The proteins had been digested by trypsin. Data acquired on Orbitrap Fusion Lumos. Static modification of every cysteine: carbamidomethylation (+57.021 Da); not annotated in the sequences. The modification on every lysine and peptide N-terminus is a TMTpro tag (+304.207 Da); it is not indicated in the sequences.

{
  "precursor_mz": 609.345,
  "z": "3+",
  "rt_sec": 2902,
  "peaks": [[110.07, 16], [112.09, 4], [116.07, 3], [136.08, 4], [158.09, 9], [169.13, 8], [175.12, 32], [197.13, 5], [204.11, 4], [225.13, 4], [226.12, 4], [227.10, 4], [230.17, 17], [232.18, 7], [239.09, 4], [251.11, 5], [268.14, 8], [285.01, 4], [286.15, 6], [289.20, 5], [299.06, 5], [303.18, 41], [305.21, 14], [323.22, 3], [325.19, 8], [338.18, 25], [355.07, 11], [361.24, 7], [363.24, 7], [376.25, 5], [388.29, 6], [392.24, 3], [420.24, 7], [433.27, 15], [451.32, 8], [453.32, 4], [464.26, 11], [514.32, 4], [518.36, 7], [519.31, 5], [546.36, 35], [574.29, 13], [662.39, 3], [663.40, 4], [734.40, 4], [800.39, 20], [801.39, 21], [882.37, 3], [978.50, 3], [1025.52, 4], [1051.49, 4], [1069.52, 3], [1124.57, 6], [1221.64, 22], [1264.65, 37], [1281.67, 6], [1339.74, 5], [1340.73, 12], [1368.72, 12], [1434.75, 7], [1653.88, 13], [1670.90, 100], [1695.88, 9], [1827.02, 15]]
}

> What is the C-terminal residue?
Arginine (R)

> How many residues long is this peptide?
The peptide has 14 residues.

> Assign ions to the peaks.
m/z 112.09: R-NH3 immonium
m/z 158.09: y(1)-NH3
m/z 175.12: y(1)
m/z 286.15: y(2)-NH3
m/z 303.18: y(2)
m/z 305.21: intact tag
m/z 325.19: int PVQ
m/z 376.25: b(1)
m/z 433.27: b(2)
m/z 518.36: a(3)
m/z 546.36: b(3)
m/z 574.29: y(5)
m/z 662.39: b(10)++
m/z 800.39: y(7)
m/z 801.39: y(7) 13C

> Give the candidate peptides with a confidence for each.
1) AGLPVQRPEAAEQR [0.99]

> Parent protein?
Solute carrier family 38 member 10 (Slc38a10, Q5I012), residues 646 to 659.